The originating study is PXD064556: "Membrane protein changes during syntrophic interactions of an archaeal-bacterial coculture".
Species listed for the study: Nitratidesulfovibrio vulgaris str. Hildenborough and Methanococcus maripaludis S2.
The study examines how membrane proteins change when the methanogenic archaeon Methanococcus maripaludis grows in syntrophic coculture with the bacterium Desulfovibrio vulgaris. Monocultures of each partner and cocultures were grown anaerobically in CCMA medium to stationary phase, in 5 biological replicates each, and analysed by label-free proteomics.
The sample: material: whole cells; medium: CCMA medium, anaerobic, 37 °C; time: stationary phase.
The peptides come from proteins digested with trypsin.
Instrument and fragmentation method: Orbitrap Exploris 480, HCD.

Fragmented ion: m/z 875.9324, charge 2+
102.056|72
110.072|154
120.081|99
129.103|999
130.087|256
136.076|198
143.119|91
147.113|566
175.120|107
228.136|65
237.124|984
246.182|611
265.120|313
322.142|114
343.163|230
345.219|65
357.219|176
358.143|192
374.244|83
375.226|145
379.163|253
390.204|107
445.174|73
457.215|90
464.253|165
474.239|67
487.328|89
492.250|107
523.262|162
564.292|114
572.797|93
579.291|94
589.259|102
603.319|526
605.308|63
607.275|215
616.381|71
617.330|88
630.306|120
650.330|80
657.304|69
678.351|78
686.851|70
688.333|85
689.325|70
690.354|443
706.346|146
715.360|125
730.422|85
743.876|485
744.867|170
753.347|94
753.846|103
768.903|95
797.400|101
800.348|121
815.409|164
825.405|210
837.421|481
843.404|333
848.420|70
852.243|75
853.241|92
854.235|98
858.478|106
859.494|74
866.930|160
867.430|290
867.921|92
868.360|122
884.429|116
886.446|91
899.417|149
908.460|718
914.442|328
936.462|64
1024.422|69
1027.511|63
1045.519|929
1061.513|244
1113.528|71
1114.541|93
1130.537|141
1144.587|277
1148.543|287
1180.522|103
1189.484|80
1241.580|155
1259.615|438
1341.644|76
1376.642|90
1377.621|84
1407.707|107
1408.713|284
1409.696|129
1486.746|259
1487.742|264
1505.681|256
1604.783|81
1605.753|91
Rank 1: TYGGIDVHAFSPMEVK
Confidence in the match: secure
Chemical formula: C79H119N19O24S
Theoretical neutral mass: 1749.8396 Da
Cleavages seen: 14 of 15
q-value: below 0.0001
Source protein: 5-amino-6-(D-ribitylamino)uracil--L-tyrosine 4-hydroxyphenyl transferase 1 (cofH1, Q6M161)
Organism: Methanococcus maripaludis
Observed mass: 1749.850 Da
Interpreted peaks:
102.056 → imm. E
110.072 → imm. H
120.081 → imm. F
129.103 → y1-H2O
130.087 → y1-NH3
136.076 → imm. Y
147.113 → y1
228.136 → int(GGI)
237.124 → a2
246.182 → y2
265.120 → b2
322.142 → b3
343.163 → int(GGID)
357.219 → y3-H2O
358.143 → int(PME)
375.226 → y3
379.163 → b4
445.174 → int(SPME)
457.215 → int(PMEV)
464.253 → a5
474.239 → b5-H2O
492.250 → b5
523.262 → y9(2+)
572.797 → y10(2+)
589.259 → b6-H2O
603.319 → y5
607.275 → b6
630.306 → y11(2+)
678.351 → a7
686.851 → y12(2+)
688.333 → b7-H2O
690.354 → y6
706.346 → b7
715.360 → y13(2+)
743.876 → y14(2+)
753.347 → b14(2+)
753.846 → b14(2+) iso1
815.409 → a8
825.405 → y15(2+)
837.421 → y7
843.404 → b8
866.930 → precursor-H2O(2+)
867.430 → precursor-H2O(2+) iso1
886.446 → a9
908.460 → y8
914.442 → b9
1027.511 → y9-H2O
1045.519 → y9
1061.513 → b10
1130.537 → b11-H2O
1144.587 → y10
1148.543 → b11
1259.615 → y11
1376.642 → b13
1486.746 → y14
1487.742 → y14 iso1
1505.681 → b14